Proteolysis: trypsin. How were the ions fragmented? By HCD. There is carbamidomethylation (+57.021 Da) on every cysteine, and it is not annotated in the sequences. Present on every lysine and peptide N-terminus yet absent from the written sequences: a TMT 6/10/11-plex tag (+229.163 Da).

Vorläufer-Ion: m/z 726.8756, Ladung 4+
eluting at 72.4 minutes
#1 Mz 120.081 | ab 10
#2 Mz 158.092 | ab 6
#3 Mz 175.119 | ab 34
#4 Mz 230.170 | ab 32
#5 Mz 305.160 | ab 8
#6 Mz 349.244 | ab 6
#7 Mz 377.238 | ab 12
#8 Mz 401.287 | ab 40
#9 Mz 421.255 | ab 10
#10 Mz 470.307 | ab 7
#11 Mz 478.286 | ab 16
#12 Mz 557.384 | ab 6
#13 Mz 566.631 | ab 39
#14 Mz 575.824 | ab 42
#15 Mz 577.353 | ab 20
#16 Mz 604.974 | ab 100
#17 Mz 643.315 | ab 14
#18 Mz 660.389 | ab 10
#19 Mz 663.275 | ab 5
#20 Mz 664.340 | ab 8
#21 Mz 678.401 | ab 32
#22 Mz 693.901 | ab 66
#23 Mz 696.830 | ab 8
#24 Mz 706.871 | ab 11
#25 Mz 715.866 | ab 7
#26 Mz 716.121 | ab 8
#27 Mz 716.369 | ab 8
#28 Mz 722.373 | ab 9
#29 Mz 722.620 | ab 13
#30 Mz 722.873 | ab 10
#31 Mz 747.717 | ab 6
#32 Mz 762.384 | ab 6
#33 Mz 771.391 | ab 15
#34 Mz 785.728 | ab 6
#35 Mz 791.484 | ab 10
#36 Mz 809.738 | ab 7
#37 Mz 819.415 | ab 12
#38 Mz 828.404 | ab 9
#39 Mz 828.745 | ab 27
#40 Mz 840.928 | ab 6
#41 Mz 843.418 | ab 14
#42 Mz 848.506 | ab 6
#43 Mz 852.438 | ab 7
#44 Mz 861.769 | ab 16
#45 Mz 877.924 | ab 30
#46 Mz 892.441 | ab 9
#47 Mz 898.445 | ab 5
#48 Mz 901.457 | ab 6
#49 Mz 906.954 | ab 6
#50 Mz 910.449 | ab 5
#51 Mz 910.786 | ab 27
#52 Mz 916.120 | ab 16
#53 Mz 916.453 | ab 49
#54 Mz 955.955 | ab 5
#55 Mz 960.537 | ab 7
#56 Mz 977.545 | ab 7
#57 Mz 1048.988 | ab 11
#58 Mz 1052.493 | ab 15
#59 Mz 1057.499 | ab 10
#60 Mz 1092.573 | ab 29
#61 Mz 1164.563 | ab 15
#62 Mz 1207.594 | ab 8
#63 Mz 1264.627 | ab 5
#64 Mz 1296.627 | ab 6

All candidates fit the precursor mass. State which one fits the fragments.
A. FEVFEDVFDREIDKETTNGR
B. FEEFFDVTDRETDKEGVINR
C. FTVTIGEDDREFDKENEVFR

Final answer: C, FTVTIGEDDREFDKENEVFR.

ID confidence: firm
Assignments: [(120.081, "immonium F"), (158.092, "y_1-NH3"), (175.119, "y_1"), (230.170, "whole tag"), (305.160, "y_2-NH3"), (349.244, "a_1"), (377.238, "b_1"), (421.255, "y_3"), (478.286, "b_2"), (566.631, "y_11+++"), (575.824, "y_7++"), (577.353, "b_3"), (604.974, "y_12+++"), (643.315, "y_13+++"), (660.389, "b_4-H2O"), (664.340, "y_5"), (678.401, "b_4"), (706.871, "y_9++"), (722.373, "parent-H2O++++"), (722.620, "parent-NH3++++"), (722.873, "parent-NH3++++ 13C"), (747.717, "b_15+++"), (762.384, "y_10-H2O++"), (771.391, "y_10++"), (785.728, "b_16+++"), (791.484, "b_5"), (809.738, "y_18+++"), (828.745, "b_17+++"), (840.928, "y_11-NH3++"), (843.418, "y_19+++"), (848.506, "b_6"), (861.769, "b_18+++"), (877.924, "b_13++"), (898.445, "y_12-NH3++"), (906.954, "y_12++"), (910.786, "b_19+++"), (955.955, "y_13-NH3++"), (977.545, "b_7"), (1048.988, "y_15-NH3++"), (1057.499, "y_15++"), (1092.573, "b_8"), (1164.563, "y_17++"), (1207.594, "b_9"), (1264.627, "y_19++")]